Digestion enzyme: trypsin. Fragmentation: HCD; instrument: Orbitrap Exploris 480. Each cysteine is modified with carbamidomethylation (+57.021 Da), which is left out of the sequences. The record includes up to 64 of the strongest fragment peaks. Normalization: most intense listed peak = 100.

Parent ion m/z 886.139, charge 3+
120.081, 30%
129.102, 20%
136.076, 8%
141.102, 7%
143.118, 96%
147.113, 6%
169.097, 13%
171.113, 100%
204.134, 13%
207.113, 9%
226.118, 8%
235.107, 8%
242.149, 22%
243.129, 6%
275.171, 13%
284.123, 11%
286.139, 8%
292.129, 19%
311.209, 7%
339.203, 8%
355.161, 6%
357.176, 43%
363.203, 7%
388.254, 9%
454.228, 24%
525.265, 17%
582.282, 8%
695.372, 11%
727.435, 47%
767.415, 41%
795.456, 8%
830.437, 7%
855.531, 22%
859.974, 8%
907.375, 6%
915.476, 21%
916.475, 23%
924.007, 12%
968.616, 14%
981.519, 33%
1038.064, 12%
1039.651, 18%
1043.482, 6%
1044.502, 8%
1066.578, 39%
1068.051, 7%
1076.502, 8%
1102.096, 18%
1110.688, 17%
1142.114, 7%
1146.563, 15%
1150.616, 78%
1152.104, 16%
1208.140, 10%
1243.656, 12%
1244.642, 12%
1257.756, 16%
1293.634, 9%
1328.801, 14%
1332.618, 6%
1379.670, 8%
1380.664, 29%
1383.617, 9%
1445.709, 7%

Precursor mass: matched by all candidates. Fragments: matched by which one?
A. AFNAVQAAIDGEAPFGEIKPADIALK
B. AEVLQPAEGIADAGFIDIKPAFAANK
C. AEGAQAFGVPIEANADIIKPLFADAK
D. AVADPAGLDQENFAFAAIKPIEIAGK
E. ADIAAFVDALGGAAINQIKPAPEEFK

Best fit: D
b and y ion matches: 4 for A, 1 for B, 1 for C, 28 for D and 2 for E.

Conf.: near certain
Annotation: b2 = 171.11 | a2 = 143.12 | y22^2 = 1150.62 | y7 = 727.44 | b4 = 357.18 | y20^2 = 1066.58 | y18^2 = 981.52 | immonium F = 120.08 | b5 = 454.23 | y8 = 855.53 | b3 = 242.15 | y1-18 = 129.10 | y21^2 = 1102.10 | y10 = 1039.65 | y11 = 1110.69 | b6 = 525.27 | y12 = 1257.76 | y13 = 1328.80 | y9 = 968.62 | y2 = 204.13 | int. PA = 169.10 | y3 = 275.17 | y17^2 = 924.01 | y19^2 = 1038.06 | y24^2 = 1243.66 | int. ADP = 284.12 | b8 = 695.37 | y23^2 = 1208.14 | y4 = 388.25 | y15^2 = 795.46 | int. PAG = 226.12 | b7 = 582.28 | int. PAGL = 339.20 | y16^2 = 859.97 | int. VAD = 286.14 | int. PA-28 = 141.10 | y22-17^2 = 1142.11 | y1 = 147.11 | int. ADPA = 355.16